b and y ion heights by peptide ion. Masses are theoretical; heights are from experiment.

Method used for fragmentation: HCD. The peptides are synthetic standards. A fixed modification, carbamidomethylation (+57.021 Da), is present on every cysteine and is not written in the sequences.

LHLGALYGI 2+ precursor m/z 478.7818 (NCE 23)
#1 m/z 132.102: 34 "y1"
#2 m/z 189.123: 100 "y2"
#3 m/z 251.150: 5 "b2"
#4 m/z 303.192: 1 "b6²⁺"
#5 m/z 352.187: 28 "y3"
#6 m/z 364.234: 4 "b3"
#7 m/z 384.724: 5 "b7²⁺"
#8 m/z 413.235: 10 "b8²⁺"
#9 m/z 421.256: 1 "b4"
#10 m/z 465.271: 2 "y4"
#11 m/z 492.293: 16 "b5"
#12 m/z 536.308: 1 "y5"
#13 m/z 593.329: 1 "y6"
#14 m/z 605.377: 71 "b6"
#15 m/z 706.413: 1 "y7"
#16 m/z 768.440: 91 "b7"
#17 m/z 825.462: 63 "b8"
#18 m/z 843.472: 1 "y8"

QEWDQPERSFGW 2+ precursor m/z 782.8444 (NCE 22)
#1 m/z 205.097: 11 "y1"
#2 m/z 258.108: 20 "b2"
#3 m/z 262.119: 30 "y2"
#4 m/z 409.187: 6 "y3"
#5 m/z 439.711: 1 "y7²⁺"
#6 m/z 444.188: 7 "b3"
#7 m/z 496.219: 6 "y4"
#8 m/z 503.741: 2 "y8²⁺"
#9 m/z 535.239: 1 "b8²⁺"
#10 m/z 559.215: 16 "b4"
#11 m/z 578.755: 4 "b9²⁺"
#12 m/z 652.320: 18 "y5"
#13 m/z 654.294: 13 "y10²⁺"
#14 m/z 680.799: 20 "b11²⁺"
#15 m/z 687.273: 19 "b5"
#16 m/z 718.815: 2 "y11²⁺"
#17 m/z 781.363: 3 "y6"
#18 m/z 878.416: 100 "y7"
#19 m/z 913.369: 2 "b7"
#20 m/z 1006.474: 17 "y8"
#21 m/z 1069.470: 5 "b8"
#22 m/z 1121.501: 17 "y9"
#23 m/z 1156.502: 4 "b9"
#24 m/z 1303.570: 7 "b10"
#25 m/z 1307.580: 21 "y10"
#26 m/z 1360.592: 3 "b11"
#27 m/z 1436.623: 1 "y11"

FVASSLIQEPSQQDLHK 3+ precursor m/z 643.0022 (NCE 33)
#1 m/z 147.113: 24 "y1"
#2 m/z 247.144: 51 "b2"
#3 m/z 284.172: 7 "y2"
#4 m/z 318.181: 10 "b3"
#5 m/z 397.256: 8 "y3"
#6 m/z 476.746: 17 "y8²⁺"
#7 m/z 492.245: 4 "b5"
#8 m/z 512.283: 8 "y4"
#9 m/z 640.341: 9 "y5"
#10 m/z 661.839: 7 "y11²⁺"
#11 m/z 718.381: 6 "y12²⁺"
#12 m/z 761.897: 4 "y13²⁺"
#13 m/z 768.400: 5 "y6"
#14 m/z 805.413: 5 "y14²⁺"
#15 m/z 855.432: 7 "y7"
#16 m/z 952.485: 100 "y8"
#17 m/z 1081.527: 18 "y9"
#18 m/z 1209.586: 22 "y10"
#19 m/z 1322.670: 10 "y11"

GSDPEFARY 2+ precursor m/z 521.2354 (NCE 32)
#1 m/z 145.061: 6 "b2"
#2 m/z 182.081: 2 "y1"
#3 m/z 260.088: 3 "b3"
#4 m/z 338.182: 5 "y2"
#5 m/z 357.140: 1 "b4"
#6 m/z 391.695: 87 "y6²⁺"
#7 m/z 409.219: 17 "y3"
#8 m/z 430.698: 1 "b8²⁺"
#9 m/z 449.209: 3 "y7²⁺"
#10 m/z 486.183: 1 "b5"
#11 m/z 556.288: 55 "y4"
#12 m/z 633.251: 1 "b6"
#13 m/z 685.330: 49 "y5"
#14 m/z 782.383: 100 "y6"
#15 m/z 860.390: 1 "b8"
#16 m/z 897.410: 8 "y7"

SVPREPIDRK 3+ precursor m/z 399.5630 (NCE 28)
#1 m/z 147.113: 1 "y1"
#2 m/z 152.111: 1 "y2²⁺"
#3 m/z 187.108: 6 "b2"
#4 m/z 303.214: 3 "y2"
#5 m/z 314.692: 1 "y5²⁺"
#6 m/z 418.241: 3 "y3"
#7 m/z 457.264: 1 "y7²⁺"
#8 m/z 505.791: 100 "y8²⁺"
#9 m/z 531.325: 1 "y4"
#10 m/z 555.325: 1 "y9²⁺"
#11 m/z 569.304: 1 "b5"
#12 m/z 628.378: 2 "y5"
#13 m/z 757.420: 1 "y6"

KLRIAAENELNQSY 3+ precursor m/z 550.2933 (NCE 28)
#1 m/z 182.081: 100 "y1"
#2 m/z 242.186: 1 "b2"
#3 m/z 269.113: 60 "y2"
#4 m/z 291.708: 1 "b5²⁺"
#5 m/z 327.227: 2 "b6²⁺"
#6 m/z 391.748: 4 "b7²⁺"
#7 m/z 397.172: 3 "y3"
#8 m/z 398.287: 2 "b3"
#9 m/z 448.769: 10 "b8²⁺"
#10 m/z 511.215: 1 "y4"
#11 m/z 511.371: 1 "b4"
#12 m/z 513.291: 83 "b9²⁺"
#13 m/z 569.833: 60 "b10²⁺"
#14 m/z 582.409: 3 "b5"
#15 m/z 626.854: 57 "b11²⁺"
#16 m/z 653.446: 3 "b6"
#17 m/z 690.883: 56 "b12²⁺"
#18 m/z 734.399: 30 "b13²⁺"
#19 m/z 782.488: 4 "b7"
#20 m/z 896.531: 3 "b8"
#21 m/z 1025.574: 6 "b9"
#22 m/z 1138.658: 4 "b10"
#23 m/z 1252.701: 2 "b11"

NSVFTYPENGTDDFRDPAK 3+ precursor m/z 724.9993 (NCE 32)
#1 m/z 147.113: 19 "y1"
#2 m/z 202.082: 100 "b2"
#3 m/z 218.150: 6 "y2"
#4 m/z 301.151: 29 "b3"
#5 m/z 315.203: 42 "y3"
#6 m/z 549.267: 6 "b5"
#7 m/z 618.286: 9 "y11²⁺"
#8 m/z 682.807: 5 "y12²⁺"
#9 m/z 731.334: 80 "y13²⁺"
#10 m/z 733.399: 16 "y6"
#11 m/z 812.866: 23 "y14²⁺"
#12 m/z 848.426: 11 "y7"
#13 m/z 863.389: 15 "y15²⁺"
#14 m/z 936.924: 19 "y16²⁺"
#15 m/z 986.458: 7 "y17²⁺"
#16 m/z 1235.565: 8 "y11"
#17 m/z 1461.661: 19 "y13"

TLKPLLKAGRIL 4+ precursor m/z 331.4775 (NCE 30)
#1 m/z 132.102: 11 "y1"
#2 m/z 201.147: 2 "y3²⁺"
#3 m/z 215.139: 1 "b2"
#4 m/z 245.186: 8 "y2"
#5 m/z 265.176: 1 "y5²⁺"
#6 m/z 327.559: 6 "y9³⁺"
#7 m/z 329.224: 17 "y6²⁺"
#8 m/z 360.241: 2 "b10³⁺"
#9 m/z 370.257: 4 "y10³⁺"
#10 m/z 385.766: 15 "y7²⁺"
#11 m/z 401.287: 2 "y3"
#12 m/z 407.952: 2 "y11³⁺"
#13 m/z 433.297: 1 "b8²⁺"
#14 m/z 442.308: 15 "y8²⁺"
#15 m/z 458.309: 31 "y4"
#16 m/z 490.834: 83 "y9²⁺"
#17 m/z 529.346: 100 "y5"
#18 m/z 554.882: 12 "y10²⁺"
#19 m/z 611.424: 2 "y11²⁺"
#20 m/z 657.441: 62 "y6"
#21 m/z 770.525: 46 "y7"
#22 m/z 883.609: 11 "y8"
#23 m/z 980.661: 2 "y9"

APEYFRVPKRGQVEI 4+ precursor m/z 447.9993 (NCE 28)
#1 m/z 132.102: 71 "y1"
#2 m/z 169.097: 17 "b2"
#3 m/z 261.145: 2 "y2"
#4 m/z 298.140: 5 "b3"
#5 m/z 382.690: 2 "b6²⁺"
#6 m/z 488.271: 6 "y4"
#7 m/z 497.953: 2 "y12³⁺"
#8 m/z 510.284: 15 "b13³⁺"
#9 m/z 513.309: 1 "y9²⁺"
#10 m/z 540.967: 16 "y13³⁺"
#11 m/z 553.298: 54 "b14³⁺"
#12 m/z 573.318: 100 "y14³⁺"
#13 m/z 664.893: 3 "y11²⁺"
#14 m/z 715.389: 14 "b12²⁺"
#15 m/z 746.425: 22 "y12²⁺"
#16 m/z 764.923: 5 "b13²⁺"
#17 m/z 810.946: 10 "y13²⁺"

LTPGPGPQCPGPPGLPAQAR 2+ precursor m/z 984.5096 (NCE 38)
#1 m/z 175.119: 7 "y1"
#2 m/z 215.139: 1 "b2"
#3 m/z 246.156: 4 "y2"
#4 m/z 374.215: 2 "y3"
#5 m/z 445.252: 2 "y4"
#6 m/z 482.272: 2 "y10²⁺"
#7 m/z 530.799: 2 "y11²⁺"
#8 m/z 542.305: 34 "y5"
#9 m/z 610.814: 3 "y12²⁺"
#10 m/z 655.389: 3 "y6"
#11 m/z 712.410: 4 "y7"
#12 m/z 723.370: 5 "y14²⁺"
#13 m/z 751.880: 2 "y15²⁺"
#14 m/z 800.407: 22 "y16²⁺"
#15 m/z 809.463: 11 "y8"
#16 m/z 828.917: 7 "y17²⁺"
#17 m/z 877.444: 23 "y18²⁺"
#18 m/z 906.516: 25 "y9"
#19 m/z 963.537: 15 "y10"
#20 m/z 1060.590: 100 "y11"
#21 m/z 1220.620: 20 "y12"
#22 m/z 1348.679: 2 "y13"
#23 m/z 1445.732: 9 "y14"
#24 m/z 1502.753: 5 "y15"
#25 m/z 1599.806: 1 "y16"
#26 m/z 1656.828: 2 "y17"

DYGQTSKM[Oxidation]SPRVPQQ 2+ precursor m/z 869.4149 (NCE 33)
#1 m/z 147.076: 18 "y1"
#2 m/z 275.135: 9 "y2"
#3 m/z 279.098: 71 "b2"
#4 m/z 336.119: 23 "b3"
#5 m/z 372.188: 100 "y3"
#6 m/z 464.178: 26 "b4"
#7 m/z 471.256: 12 "y4"
#8 m/z 543.790: 8 "y9²⁺"
#9 m/z 565.225: 25 "b5"
#10 m/z 587.306: 7 "y10²⁺"
#11 m/z 627.357: 8 "y5"
#12 m/z 637.830: 19 "y11²⁺"
#13 m/z 652.257: 8 "b6"
#14 m/z 683.825: 6 "b12²⁺"
#15 m/z 701.859: 7 "y12²⁺"
#16 m/z 724.410: 92 "y6"
#17 m/z 730.370: 31 "y13²⁺"
#18 m/z 732.351: 3 "b13²⁺"
#19 m/z 796.380: 13 "b14²⁺"
#20 m/z 811.442: 90 "y7"
#21 m/z 811.901: 33 "y14²⁺"
#22 m/z 927.388: 5 "b8"
#23 m/z 958.477: 34 "y8"
#24 m/z 1014.420: 3 "b9"
#25 m/z 1086.572: 14 "y9"
#26 m/z 1173.604: 24 "y10"
#27 m/z 1267.574: 3 "b11"
#28 m/z 1274.652: 23 "y11"
#29 m/z 1366.642: 5 "b12"

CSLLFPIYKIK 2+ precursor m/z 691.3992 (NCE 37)
#1 m/z 147.113: 8 "y1"
#2 m/z 248.070: 54 "b2"
#3 m/z 260.197: 15 "y2"
#4 m/z 361.154: 100 "b3"
#5 m/z 381.250: 4 "y6²⁺"
#6 m/z 388.292: 20 "y3"
#7 m/z 454.784: 1 "y7²⁺"
#8 m/z 474.238: 9 "b4"
#9 m/z 551.355: 29 "y4"
#10 m/z 621.307: 1 "b5"
#11 m/z 664.439: 5 "y5"
#12 m/z 761.492: 62 "y6"
#13 m/z 908.560: 31 "y7"
#14 m/z 1021.644: 14 "y8"
#15 m/z 1134.729: 6 "y9"
#16 m/z 1221.760: 2 "y10"

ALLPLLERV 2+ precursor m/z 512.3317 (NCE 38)
#1 m/z 118.086: 1 "y1"
#2 m/z 185.128: 49 "b2"
#3 m/z 274.187: 8 "y2"
#4 m/z 298.213: 2 "b3"
#5 m/z 315.203: 1 "y5²⁺"
#6 m/z 363.729: 22 "y6²⁺"
#7 m/z 395.265: 1 "b4"
#8 m/z 403.230: 7 "y3"
#9 m/z 420.271: 1 "y7²⁺"
#10 m/z 516.314: 38 "y4"
#11 m/z 629.398: 36 "y5"
#12 m/z 726.451: 100 "y6"
#13 m/z 839.535: 10 "y7"
#14 m/z 952.619: 1 "y8"